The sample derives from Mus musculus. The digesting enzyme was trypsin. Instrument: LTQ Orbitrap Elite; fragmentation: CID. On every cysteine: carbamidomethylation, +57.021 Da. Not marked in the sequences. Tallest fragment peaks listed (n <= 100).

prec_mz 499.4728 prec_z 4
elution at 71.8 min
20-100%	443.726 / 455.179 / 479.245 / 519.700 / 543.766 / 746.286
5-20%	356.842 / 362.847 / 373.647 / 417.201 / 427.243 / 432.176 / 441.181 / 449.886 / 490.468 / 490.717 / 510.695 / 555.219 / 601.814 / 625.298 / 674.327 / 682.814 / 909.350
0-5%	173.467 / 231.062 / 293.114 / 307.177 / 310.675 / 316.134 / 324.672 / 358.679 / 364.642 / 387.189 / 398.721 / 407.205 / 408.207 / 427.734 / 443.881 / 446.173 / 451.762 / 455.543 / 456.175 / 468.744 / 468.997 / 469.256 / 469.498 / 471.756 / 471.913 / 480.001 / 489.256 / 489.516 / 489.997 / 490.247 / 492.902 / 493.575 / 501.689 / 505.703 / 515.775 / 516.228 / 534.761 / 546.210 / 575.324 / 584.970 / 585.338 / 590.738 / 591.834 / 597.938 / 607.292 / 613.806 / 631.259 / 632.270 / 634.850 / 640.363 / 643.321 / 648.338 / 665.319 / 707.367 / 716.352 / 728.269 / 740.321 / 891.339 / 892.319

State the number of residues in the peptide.
A total of 16 residues.

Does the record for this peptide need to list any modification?
No reportable modification.

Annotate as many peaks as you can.
231.062: internal-DD, 293.114: internal-YE, 307.177: y4 2+, 316.134: b5 2+, 362.847: y9 3+, 364.642: b6-H2O 2+, 373.647: b6 2+, 387.189: b3, 408.207: y6 2+, 417.201: y10 3+, 443.726: y7 2+, 446.173: b7-H2O 2+, 455.179: b7 2+, 455.543: y11 3+, 479.245: y8 2+, 510.695: b8-H2O 2+, 516.228: b4, 519.700: b8 2+, 534.761: y9-H2O 2+, 543.766: y9 2+, 546.210: b9-H2O 2+, 555.219: b9 2+, 590.738: b10 2+, 625.298: y10 2+, 631.259: b5, 682.814: y11 2+, 728.269: b6-H2O, 740.321: y12 2+, 746.286: b6, 891.339: b7-H2O, 892.319: b7-NH3, 909.350: b7

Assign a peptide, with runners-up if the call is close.
1. KEEEDDYEAASDFYRK (0.99)

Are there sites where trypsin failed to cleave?
The peptide has 2, after K1 and R15.

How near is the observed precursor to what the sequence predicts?
The deviation from the calculated m/z of 499.4708 is +4.0 ppm.

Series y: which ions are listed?
y4, y6, y7, y8, y9, y10, y11 and y12.

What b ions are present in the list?
b3, b4, b5, b6, b7, b8, b9 and b10.